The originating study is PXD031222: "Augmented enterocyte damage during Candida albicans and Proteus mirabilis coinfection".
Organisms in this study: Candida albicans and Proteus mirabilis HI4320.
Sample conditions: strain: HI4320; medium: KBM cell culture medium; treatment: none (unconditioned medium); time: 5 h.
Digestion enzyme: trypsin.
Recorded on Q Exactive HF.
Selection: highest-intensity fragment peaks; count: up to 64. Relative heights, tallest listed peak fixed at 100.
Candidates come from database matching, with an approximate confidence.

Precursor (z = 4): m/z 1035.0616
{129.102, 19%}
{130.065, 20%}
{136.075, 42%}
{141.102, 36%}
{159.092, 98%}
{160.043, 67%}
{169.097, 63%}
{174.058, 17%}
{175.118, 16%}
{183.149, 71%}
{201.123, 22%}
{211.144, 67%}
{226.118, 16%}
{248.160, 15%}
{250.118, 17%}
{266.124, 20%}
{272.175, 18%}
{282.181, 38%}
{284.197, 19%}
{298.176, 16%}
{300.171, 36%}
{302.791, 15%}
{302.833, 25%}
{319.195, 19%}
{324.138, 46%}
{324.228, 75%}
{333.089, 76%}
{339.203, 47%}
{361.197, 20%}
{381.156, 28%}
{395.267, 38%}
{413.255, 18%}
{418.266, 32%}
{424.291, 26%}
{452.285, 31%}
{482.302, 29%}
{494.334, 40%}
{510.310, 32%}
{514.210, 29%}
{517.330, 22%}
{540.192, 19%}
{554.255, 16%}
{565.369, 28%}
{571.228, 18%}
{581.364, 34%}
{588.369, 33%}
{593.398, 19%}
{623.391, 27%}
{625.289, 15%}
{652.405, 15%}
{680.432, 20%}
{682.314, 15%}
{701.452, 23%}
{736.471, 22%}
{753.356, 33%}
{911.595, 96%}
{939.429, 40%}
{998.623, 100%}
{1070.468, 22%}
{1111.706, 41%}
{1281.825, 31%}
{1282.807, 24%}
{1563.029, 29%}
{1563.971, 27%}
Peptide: TVSHEAGAWMTNYNNYPILWILPALGLLSPLLAVVATK
Assignment confidence: strong, 90%
Alternative assignments: -
Chemical formula: C195H302N46O51S; Monoisotopic mass: 4136.2173 Da; Precursor error: +0.0 ppm; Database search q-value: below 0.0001; Taxon: Proteus mirabilis
Interpreted peaks:
  248.160 y2
  319.195 y3
  418.266 y4
  517.330 y5
  588.369 y6
  701.452 y7
  911.595 y9
  998.623 y10
  1111.706 y11
  201.123 b2
  554.255 b5
  625.289 b6
  682.314 b7
  753.356 b8
  939.429 b9
  1070.468 b10
  129.102 y1-H2O
  282.181 int LPA
  284.197 int LGL
  298.176 int LSP
  324.228 int PIL
  339.203 int PALG
  395.267 int ILPA
  413.255 int ILW
  452.285 int PALGL
  494.334 int PLLAV
  565.369 int PALGLL
  593.398 int PLLAVV
  623.391 int PILWI
  736.471 int PILWIL
  136.075 Imm-Y
  159.092 Imm-W